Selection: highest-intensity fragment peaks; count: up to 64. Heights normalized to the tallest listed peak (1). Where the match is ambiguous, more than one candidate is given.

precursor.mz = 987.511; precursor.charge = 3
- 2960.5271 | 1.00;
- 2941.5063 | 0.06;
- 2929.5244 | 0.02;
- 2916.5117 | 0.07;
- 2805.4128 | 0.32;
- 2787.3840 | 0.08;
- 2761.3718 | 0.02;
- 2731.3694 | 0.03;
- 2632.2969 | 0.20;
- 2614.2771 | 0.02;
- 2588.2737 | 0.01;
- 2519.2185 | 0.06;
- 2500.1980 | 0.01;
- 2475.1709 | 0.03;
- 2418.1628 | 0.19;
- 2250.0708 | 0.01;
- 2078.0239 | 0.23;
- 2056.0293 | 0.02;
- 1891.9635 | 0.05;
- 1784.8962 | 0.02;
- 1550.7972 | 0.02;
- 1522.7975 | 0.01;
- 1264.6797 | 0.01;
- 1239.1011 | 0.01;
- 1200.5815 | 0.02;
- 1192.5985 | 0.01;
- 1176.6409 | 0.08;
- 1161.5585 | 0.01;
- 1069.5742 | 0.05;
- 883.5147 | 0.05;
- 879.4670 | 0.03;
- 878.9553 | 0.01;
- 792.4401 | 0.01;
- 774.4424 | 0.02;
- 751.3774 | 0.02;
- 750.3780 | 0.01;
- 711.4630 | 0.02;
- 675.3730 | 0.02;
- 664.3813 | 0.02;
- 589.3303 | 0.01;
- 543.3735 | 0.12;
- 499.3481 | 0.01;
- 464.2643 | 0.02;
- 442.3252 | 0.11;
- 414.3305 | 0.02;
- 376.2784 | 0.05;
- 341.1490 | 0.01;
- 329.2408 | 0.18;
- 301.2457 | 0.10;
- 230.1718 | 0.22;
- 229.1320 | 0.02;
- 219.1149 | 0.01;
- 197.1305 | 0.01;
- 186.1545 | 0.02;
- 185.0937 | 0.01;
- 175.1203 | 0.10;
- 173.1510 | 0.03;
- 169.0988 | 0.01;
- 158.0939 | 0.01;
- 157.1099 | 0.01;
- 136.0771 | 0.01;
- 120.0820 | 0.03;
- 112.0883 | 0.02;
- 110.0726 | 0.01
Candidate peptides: none found
Observed mass: 2959.511 Da

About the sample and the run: The sample is from Cupriavidus necator H16. Conditions of this sample: strain: H16; material: cells. The protein sample was treated with trypsin for digestion. Which instrument? Q Exactive. The software merged each recognised isotope cluster into one peak at charge 1.